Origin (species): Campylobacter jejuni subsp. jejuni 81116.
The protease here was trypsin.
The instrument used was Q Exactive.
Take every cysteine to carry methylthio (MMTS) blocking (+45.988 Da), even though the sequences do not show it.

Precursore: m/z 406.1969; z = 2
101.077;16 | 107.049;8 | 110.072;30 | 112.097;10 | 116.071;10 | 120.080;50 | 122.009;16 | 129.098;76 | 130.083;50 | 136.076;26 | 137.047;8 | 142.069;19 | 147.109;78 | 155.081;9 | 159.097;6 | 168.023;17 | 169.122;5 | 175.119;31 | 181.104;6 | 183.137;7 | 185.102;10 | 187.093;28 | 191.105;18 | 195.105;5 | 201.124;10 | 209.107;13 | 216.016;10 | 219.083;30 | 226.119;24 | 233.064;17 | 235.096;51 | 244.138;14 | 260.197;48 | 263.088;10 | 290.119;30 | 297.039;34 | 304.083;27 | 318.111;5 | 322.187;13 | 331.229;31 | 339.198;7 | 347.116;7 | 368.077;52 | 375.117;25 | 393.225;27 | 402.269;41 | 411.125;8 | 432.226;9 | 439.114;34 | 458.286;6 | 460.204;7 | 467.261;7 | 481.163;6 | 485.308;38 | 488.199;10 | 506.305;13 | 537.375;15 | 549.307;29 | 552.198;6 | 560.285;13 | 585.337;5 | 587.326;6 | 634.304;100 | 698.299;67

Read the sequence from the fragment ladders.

Neutral mass 810.379 Da (precursor m/z 406.1969, 2+).

From a start of water plus a proton (19.018), the y ions read from the C-terminal end:
y2 260.197: +241.179 = a gap that could be K + L/I
y3 331.229: +71.032 = A
y4 402.269: +71.040 = A
y5 549.307: +147.038 = M(+15.99)
y6 698.299: +148.992 = C(+45.99)
The gap from the last y ion to the whole peptide (MH+) is 113.09, which corresponds to L/I

From the N-terminus, the b series, with one proton (1.007) as its origin:
b2 263.088: +262.081 = a gap that could be C(+45.99) + L/I, or D + F, or D + M(+15.99), or M + M
b4 481.163: +218.075 = a gap that could be A + M(+15.99), or M + S
b5 552.198: +71.035 = A
Whole peptide (MH+, less water) minus the last b ion: 241.18 = a gap that could be K + L/I

Partial sequence: LCM[+15.9949]AA(241.179 Da). L is written for L/I.

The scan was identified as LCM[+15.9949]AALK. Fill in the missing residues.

The gap of 241.179 is LK, calculated 241.179.
Its calculated mass is 810.380 Da, and the precursor gives 810.379.

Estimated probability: 0.99
Assigned peaks: 260.197: y2 | 331.229: y3 | 402.269: y4 | 549.307: y5 | 698.299: y6 | 263.088: b2 | 481.163: b4 | 552.198: b5 | 485.308: y5-CH4SO | 634.304: y6-CH4SO | 488.199: b5-CH4SO | 235.096: a2